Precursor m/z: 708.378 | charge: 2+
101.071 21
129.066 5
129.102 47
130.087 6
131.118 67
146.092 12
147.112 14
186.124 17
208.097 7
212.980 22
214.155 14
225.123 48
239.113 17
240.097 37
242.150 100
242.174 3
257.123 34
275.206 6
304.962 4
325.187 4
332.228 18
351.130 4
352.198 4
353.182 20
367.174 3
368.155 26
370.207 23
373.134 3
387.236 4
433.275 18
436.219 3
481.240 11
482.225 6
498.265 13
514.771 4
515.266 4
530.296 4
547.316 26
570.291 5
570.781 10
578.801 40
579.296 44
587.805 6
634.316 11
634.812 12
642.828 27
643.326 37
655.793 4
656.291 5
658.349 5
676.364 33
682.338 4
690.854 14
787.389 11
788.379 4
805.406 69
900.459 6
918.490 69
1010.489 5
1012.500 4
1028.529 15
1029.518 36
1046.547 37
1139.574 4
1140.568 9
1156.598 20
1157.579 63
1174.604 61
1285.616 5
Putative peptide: IQQQLEENTGKK
Estimated confidence: 0.99
Cleavages seen: 10 of 11; Protein match: Coactosin-like protein (DPMN_149713, A0A9D4J1C8); Location: 131-142; Species: Dreissena polymorpha; Observed mass: 1414.741 Da
Labelled peaks:
242.15  b2
918.49  y8
805.41  y7
1157.58  y10-NH3
1174.60  y10
225.12  b2-NH3
129.10  y1-H2O
579.30  y10-NH3 2+
578.80  y10-H2O 2+
1046.55  y9
643.33  y11-NH3 2+
1029.52  y9-NH3
257.12  int. QQ
676.36  y6
642.83  y11-H2O 2+
547.32  y5
370.21  b3
101.07  imm Q
353.18  b3-NH3
1156.60  y10-H2O
332.23  y3
433.28  y4
186.12  int. GK
1028.53  y9-H2O
147.11  y1
214.16  a2
498.27  b4
787.39  y7-H2O
481.24  b4-NH3
587.81  y10 2+
130.09  y1-NH3
275.21  y2
658.35  y6-H2O
788.38  y7-NH3
515.27  y9-NH3 2+
352.20  b3-H2O
514.77  y9-H2O 2+
530.30  y5-NH3
373.13  int. EEN

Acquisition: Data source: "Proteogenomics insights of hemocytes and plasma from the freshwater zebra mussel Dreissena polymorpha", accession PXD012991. The material is from Dreissena polymorpha. The enzyme used for digestion was trypsin. Instrument: Q Exactive.